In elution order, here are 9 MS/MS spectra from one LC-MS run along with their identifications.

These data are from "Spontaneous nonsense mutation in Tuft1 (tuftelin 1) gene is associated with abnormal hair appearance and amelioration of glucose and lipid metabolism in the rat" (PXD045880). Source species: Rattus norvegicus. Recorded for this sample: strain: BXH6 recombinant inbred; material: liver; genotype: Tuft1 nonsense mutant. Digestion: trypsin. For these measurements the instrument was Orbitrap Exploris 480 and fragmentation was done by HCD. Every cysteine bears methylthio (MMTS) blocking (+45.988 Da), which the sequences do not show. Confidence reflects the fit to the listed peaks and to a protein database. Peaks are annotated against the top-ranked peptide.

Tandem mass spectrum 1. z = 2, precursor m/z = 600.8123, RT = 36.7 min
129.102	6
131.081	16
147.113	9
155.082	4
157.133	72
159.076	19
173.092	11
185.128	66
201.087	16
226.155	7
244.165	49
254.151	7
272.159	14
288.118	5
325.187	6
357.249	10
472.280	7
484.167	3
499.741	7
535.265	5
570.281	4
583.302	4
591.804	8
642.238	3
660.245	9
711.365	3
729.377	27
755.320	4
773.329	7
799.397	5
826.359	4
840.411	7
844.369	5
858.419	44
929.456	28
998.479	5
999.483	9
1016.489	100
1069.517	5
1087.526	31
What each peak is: 147.113 y1 +K, 244.165 y2 +P, 357.249 y3 +L, 472.280 y4 +D, 729.377 y6 +EQ, 858.419 y7 +E, 929.456 y8 +A, 1016.489 y9 +S, 1087.526 y10 +A, 185.128 b2 +LA, 272.159 b3 +S, 844.369 b8, 129.102 y1-H2O, 226.155 y2-H2O, 711.365 y6-H2O, 840.411 y7-H2O, 998.479 y9-H2O, 499.741 y9-H2O²⁺, 1069.517 y10-H2O, 535.265 y10-H2O²⁺, 254.151 b3-H2O, 325.187 b4-H2O, 826.359 b8-H2O, 157.133 a2, 591.804 precursor-H2O²⁺, 131.081 int AS-CO, 159.076 int AS, 173.092 int AE-CO, 201.087 int AE, 288.118 int SAE
Proposed sequence: LASAEEQDLPK
Posterior probability: 0.99
Close rivals: none in contention
Modifications: none; Formula: C51H85N13O20; Stretches of unproven order: E6-Q7

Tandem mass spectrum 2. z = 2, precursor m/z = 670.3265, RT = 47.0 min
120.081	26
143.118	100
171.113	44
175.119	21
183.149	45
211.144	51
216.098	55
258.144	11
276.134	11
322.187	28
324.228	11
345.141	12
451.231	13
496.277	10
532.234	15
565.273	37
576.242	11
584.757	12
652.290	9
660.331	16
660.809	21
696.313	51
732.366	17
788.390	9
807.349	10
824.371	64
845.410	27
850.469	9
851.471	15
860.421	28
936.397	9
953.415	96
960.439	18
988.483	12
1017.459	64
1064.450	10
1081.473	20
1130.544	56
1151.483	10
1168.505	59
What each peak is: 175.119 y1 +R, 732.366 y6, 860.421 y7 +Q, 988.483 y8 +Q, 120.081 immonium F
Proposed sequence: GFFQQQNVESR
Posterior probability: 0.90
Close rivals: none in contention
Modifications: none; Formula: C58H86N18O19; Stretches of unproven order: G1-F3, Q6-S10
Likely also present: GISQEQMNEFR (2+, m/z 669.81): 171.113 b2, 258.144 b3, 322.187 y2, 451.231 y3, 565.273 y4, 696.313 y5, 824.371 y6, 953.415 y7, 1081.473 y8, 1168.505 y9

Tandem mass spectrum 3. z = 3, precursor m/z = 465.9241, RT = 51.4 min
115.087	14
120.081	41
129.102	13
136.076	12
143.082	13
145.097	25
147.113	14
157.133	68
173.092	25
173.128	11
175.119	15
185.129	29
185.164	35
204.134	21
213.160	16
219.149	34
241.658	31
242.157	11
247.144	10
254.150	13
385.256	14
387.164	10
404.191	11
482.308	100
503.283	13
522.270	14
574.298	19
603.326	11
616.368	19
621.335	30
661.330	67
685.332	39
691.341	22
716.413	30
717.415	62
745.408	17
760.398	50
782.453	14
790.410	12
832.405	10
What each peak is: 175.119 y1 +R, 385.256 y3 +PI, 482.308 y4 +P, 241.658 y4²⁺, 782.453 y8, 185.129 b2 +AI, 157.133 a2
Proposed sequence: AIASAAEGGSVPPIR
Posterior probability: 0.90
Close rivals: none in contention
Modifications: none; Formula: C60H102N18O20; Stretches of unproven order: A1-I2, A3-E7, G8-V11, P13-I14

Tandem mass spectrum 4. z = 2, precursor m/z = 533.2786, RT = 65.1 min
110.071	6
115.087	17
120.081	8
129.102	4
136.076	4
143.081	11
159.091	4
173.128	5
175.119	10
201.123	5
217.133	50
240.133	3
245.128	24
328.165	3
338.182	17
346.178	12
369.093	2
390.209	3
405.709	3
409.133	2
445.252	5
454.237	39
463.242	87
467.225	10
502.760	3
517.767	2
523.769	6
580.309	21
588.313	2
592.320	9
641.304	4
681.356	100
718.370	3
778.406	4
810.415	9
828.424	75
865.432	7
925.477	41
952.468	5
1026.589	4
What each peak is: 175.119 y1 +R, 445.252 y4 +VGN, 592.320 y5 +F, 778.406 y6 +W, 865.432 y7 +S, 952.468 y8 +S, 201.123 b2 +LS, 173.128 a2, 120.081 immonium F, 159.091 immonium W
Proposed sequence: LSSWFVGNR
Posterior probability: 0.90
Close rivals: none in contention
Modifications: none; Formula: C49H72N14O13; Stretches of unproven order: V6-N8

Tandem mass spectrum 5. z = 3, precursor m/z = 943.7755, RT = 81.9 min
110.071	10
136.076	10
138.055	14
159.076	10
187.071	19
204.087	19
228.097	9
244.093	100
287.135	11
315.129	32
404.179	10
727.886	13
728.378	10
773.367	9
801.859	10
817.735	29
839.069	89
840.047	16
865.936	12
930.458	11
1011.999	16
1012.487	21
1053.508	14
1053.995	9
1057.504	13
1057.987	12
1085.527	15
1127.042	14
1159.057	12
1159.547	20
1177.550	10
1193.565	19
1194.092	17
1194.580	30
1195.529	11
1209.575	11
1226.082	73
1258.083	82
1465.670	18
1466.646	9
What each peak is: 727.886 y12²⁺, 865.936 y14²⁺ +FE, 930.458 y15²⁺ +E, 1011.999 y16²⁺ +Y, 1085.527 y17²⁺ +M[Oxidation], 1159.057 y18²⁺ +F, 1209.575 y19²⁺ +T, 1258.083 y20²⁺ +P, 187.071 b2 +DA, 244.093 b3 +G, 315.129 b4 +A, 1053.508 y17-CH4SO²⁺, 1127.042 y18-CH4SO²⁺, 159.076 a2, 287.135 a4, 136.076 immonium Y
Proposed sequence: DAGAPTFM[Oxidation]YEFEYRPSFVSAM[Oxidation]RPK
Posterior probability: 0.90
Close rivals: none in contention
Modifications: oxidation on M8 and oxidation on M21; Formula: C128H185N31O38S2; Stretches of unproven order: D1-A2, F11-E12, Y13-K24

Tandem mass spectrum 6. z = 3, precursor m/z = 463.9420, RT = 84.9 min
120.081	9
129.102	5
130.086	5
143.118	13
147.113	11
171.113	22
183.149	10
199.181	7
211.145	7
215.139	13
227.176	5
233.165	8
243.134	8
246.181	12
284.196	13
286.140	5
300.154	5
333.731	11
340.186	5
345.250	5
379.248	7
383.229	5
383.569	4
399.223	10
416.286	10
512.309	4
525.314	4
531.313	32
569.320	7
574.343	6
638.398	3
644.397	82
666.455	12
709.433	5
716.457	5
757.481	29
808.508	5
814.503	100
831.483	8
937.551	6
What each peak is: 147.113 y1 +K, 525.314 y5, 638.398 y6 +L, 709.433 y7 +A, 808.508 y8 +V, 937.551 y9 +E, 574.343 y11²⁺ +PL, 243.134 b2 +IE, 340.186 b3 +P, 129.102 y1-H2O, 130.086 y1-NH3, 215.139 a2
Proposed sequence: IEPLEVALGHLAK
Posterior probability: 0.90
Close rivals: none in contention
Modifications: none; Formula: C64H108N16O18; Stretches of unproven order: I1-E2, G9-A12

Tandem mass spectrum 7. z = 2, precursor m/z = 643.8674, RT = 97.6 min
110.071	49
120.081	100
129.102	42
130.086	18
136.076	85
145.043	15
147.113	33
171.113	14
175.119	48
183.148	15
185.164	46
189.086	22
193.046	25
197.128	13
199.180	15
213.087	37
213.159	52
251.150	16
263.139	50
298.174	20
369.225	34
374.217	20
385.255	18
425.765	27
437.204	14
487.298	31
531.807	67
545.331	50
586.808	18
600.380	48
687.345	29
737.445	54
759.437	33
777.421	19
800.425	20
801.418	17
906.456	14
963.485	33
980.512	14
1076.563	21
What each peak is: 175.119 y1 +R, 374.217 y3 +AQ, 487.298 y4 +L, 600.380 y5 +L, 737.445 y6 +H, 369.225 y6²⁺, 425.765 y7²⁺ +I, 531.807 y9²⁺ +PD, 437.204 b4, 687.345 b6 +IH, 800.425 b7 +L, 197.128 a2, 110.071 immonium H
Proposed sequence: [Gln->pyro-Glu]-QLPDIHLLAQR
Posterior probability: 0.99
Close rivals: none in contention
Modifications: cyclisation to pyroglutamate on the N-terminus; Formula: C58H95N17O16; Stretches of unproven order: Q1-L2, P3-D4, A9-Q10

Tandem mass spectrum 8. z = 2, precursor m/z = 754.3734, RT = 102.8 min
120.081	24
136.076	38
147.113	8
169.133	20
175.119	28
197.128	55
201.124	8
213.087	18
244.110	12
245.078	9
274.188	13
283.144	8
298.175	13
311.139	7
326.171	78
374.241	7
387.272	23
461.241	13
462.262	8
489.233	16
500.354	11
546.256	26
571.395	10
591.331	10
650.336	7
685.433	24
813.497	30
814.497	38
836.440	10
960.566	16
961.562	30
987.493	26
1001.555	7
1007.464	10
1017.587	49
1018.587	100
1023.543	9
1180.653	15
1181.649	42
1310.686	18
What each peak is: 147.113 y1 +K, 374.241 y3 +VQ, 836.440 y7, 245.078 b2 +ED
Proposed sequence: EDINSLCLTVVQK
Posterior probability: 0.90
Close rivals: none in contention
Modifications: only the fixed ones; Formula: C63H110N16O22S2; Stretches of unproven order: E1-D2, I3-L6, C7-V10, V11-Q12

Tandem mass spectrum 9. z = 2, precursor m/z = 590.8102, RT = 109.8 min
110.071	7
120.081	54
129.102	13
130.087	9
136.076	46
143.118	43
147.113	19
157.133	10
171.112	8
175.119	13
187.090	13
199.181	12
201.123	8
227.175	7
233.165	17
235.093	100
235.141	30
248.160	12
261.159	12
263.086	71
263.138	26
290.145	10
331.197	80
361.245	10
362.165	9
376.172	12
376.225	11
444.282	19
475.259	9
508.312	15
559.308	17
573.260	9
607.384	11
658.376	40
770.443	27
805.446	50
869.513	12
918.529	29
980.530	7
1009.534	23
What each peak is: 147.113 y1 +K, 331.197 y3 +PS, 444.282 y4 +I, 559.308 y5 +D, 658.376 y6 +V, 805.446 y7 +F, 918.529 y8 +L, 263.086 b2 +CL, 376.172 b3 +L, 129.102 y1-H2O, 130.087 y1-NH3, 235.093 a2, 199.181 int LL-CO, 227.175 int LL, 233.165 int LF-CO, 261.159 int LF, 120.081 immonium F
Proposed sequence: CLLFVDIPSK
Posterior probability: 0.99
Close rivals: none in contention
Modifications: only the fixed ones; Formula: C54H89N11O14S2; Stretches of unproven order: C1-L2, P8-S9
Likely also present: VYLIQGTQVYVFLTK (3+, m/z 591.34): 248.160 y2, 263.138 b2, 361.245 y3, 376.225 b3, 508.312 y4, 607.384 y5, 770.443 y6, 869.513 y7